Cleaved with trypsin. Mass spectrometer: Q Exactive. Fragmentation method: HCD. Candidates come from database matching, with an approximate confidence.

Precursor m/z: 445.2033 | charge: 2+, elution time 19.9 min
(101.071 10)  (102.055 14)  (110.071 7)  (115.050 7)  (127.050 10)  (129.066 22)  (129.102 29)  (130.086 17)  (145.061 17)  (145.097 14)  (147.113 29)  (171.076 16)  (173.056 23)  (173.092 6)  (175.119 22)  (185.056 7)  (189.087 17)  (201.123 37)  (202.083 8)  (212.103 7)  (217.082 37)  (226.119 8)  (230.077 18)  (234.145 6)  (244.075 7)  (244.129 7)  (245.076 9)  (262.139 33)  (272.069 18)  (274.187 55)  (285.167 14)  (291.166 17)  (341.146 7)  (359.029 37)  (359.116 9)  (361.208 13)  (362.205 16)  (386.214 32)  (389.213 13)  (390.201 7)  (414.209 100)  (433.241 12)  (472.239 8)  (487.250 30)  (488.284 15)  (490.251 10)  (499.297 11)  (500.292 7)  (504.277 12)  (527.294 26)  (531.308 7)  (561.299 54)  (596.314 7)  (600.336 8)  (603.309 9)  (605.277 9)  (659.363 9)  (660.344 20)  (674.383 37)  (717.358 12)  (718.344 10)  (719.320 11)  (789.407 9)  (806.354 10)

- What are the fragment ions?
  175.119 [y1], 274.187 [y2], 389.213 [y3], 488.284 [y4], 603.309 [y5], 717.358 [y7], 173.056 [b2], 230.077 [b3], 145.061 [a2], 202.083 [a3]

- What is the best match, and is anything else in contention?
  N(deam)GGGDVDVR
Probability: 0.98